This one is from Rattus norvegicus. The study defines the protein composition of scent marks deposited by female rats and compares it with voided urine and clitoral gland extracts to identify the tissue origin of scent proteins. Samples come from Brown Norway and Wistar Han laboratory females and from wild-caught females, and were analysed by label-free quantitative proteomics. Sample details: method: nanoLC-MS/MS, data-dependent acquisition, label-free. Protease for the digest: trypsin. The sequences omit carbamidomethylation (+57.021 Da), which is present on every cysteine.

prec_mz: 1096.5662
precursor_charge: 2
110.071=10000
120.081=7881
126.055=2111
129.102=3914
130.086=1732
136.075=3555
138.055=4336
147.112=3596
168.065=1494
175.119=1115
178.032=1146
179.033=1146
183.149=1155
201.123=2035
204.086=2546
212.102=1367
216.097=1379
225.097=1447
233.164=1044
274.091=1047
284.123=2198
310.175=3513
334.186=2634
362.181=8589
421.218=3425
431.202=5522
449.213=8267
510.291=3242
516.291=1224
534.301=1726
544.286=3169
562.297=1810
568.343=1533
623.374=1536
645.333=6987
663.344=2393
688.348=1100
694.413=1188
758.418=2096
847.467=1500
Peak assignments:
ion	m/z
y1	147.112
y2	310.175
y4	510.291
y5	623.374
y6	694.413
b3	362.181
b4	449.213
b5	562.297
b6	663.344
b8	847.467
y1-H2O	129.102
y1-NH3	130.086
b4-H2O	431.202
b5-H2O	544.286
b6-H2O	645.333
b7-H2O	758.418
a3	334.186
a4	421.218
a5	534.301
internal SL	201.123
internal NT	216.097
internal HS	225.097
immonium H	110.071
immonium F	120.081
immonium Y	136.075
Likeliest peptide: (pyro)-QLHSLTLASSNTDFALSLYK (prob. 99%)
PTMs: cyclisation to pyroglutamate on the N-terminus
Calculated mass: 2191.1161 Da
Cleavages seen: 10 of 19
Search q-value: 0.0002
Protein: Serine protease inhibitor A3L (Serpina3l, P05544)
Residues: 39-58
Protein's organism: Rattus norvegicus
Residues whose order the peaks leave open: Q1-H3, L7-A8, S9-F14, S17-L18